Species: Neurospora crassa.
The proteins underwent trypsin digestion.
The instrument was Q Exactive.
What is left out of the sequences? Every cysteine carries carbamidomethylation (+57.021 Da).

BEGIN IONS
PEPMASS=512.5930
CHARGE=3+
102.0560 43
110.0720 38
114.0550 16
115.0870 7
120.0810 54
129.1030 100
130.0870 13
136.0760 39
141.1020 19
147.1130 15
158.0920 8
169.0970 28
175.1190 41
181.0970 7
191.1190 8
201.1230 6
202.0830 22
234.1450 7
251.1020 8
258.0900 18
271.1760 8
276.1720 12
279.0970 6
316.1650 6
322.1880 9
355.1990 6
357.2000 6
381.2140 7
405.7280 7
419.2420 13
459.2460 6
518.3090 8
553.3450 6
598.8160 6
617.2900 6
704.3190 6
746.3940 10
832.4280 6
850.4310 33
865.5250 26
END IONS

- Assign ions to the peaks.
  imm(E) = 102.0560; b1 = 114.0550; imm(F) = 120.0810; y1-H2O = 129.1030; y1-NH3 = 130.0870; y1 = 147.1130; y2 = 234.1450; int PAF = 316.1650; int KPE = 355.1990; y3 = 381.2140; y10++ = 598.8160; int PEKDF = 617.2900; y7-H2O = 832.4280; y7 = 850.4310

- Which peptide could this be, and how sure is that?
  * [Acetyl]-AEPAFKPEKDFSK (confidence 90%)

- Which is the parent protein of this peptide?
  26S proteasome non-ATPase regulatory subunit 12 (rpn-5, Q7SH78), residues 2 to 14.